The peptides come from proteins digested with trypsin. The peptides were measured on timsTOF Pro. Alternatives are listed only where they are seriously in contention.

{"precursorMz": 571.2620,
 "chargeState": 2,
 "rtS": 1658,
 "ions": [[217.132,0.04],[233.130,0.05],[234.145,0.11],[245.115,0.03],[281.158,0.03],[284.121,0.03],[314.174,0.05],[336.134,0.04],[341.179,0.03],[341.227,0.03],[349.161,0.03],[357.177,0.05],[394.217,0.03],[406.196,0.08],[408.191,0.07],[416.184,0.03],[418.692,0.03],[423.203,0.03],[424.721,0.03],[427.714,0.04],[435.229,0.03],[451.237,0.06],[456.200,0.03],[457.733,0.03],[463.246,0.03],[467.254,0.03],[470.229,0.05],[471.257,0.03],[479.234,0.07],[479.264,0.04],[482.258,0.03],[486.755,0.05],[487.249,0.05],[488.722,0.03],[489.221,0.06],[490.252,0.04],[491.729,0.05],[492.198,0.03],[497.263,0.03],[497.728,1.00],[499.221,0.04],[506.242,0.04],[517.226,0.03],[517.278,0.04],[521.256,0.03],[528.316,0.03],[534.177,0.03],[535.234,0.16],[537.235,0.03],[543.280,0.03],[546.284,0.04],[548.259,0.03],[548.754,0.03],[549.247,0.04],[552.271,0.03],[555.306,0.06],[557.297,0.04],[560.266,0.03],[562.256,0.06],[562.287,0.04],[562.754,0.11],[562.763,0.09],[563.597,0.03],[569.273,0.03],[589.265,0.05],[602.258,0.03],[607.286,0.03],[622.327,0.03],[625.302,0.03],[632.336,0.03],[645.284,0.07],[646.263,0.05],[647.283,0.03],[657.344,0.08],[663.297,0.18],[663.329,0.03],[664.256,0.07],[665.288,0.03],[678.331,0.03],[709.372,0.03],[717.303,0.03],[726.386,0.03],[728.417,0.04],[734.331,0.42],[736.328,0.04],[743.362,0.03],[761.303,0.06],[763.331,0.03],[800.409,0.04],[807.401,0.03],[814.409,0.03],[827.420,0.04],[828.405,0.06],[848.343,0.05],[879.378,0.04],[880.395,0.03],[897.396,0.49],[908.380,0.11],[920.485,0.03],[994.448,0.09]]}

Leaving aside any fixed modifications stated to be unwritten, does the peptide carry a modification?
Negative.

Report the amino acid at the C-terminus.
K (lysine).

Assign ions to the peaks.
| m/z | ion |
|---|---|
| 234.145 | y2 |
| 406.196 | y4 |
| 535.234 | y5 |
| 663.297 | y6 |
| 734.331 | y7 |
| 897.396 | y8 |
| 994.448 | y9 |
| 497.728 | y9^2 |
| 408.191 | b3 |
| 479.234 | b4 |
| 607.286 | b5 |
| 736.328 | b6 |
| 908.380 | b8 |
| 517.226 | y5-H2O |
| 645.284 | y6-H2O |
| 646.263 | y6-NH3 |
| 717.303 | y7-NH3 |
| 879.378 | y8-H2O |
| 488.722 | y9-H2O^2 |
| 489.221 | y9-NH3^2 |
| 217.132 | a2 |
| 451.237 | a4 |
| 562.256 | p-H2O^2 |
| 562.754 | p-NH3^2 |
| 589.265 | internal PYAQE |

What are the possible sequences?
FPYAQEGDSK
Estimated confidence: 0.99

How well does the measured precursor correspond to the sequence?
Calculation gives m/z 571.2617, hence an error of +0.6 ppm.

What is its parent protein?
Choice-of-anchor J domain-containing protein (QNN11_11175, A0AA95HSK8), residues 430 to 439 (other genes whose proteins hold it: 11).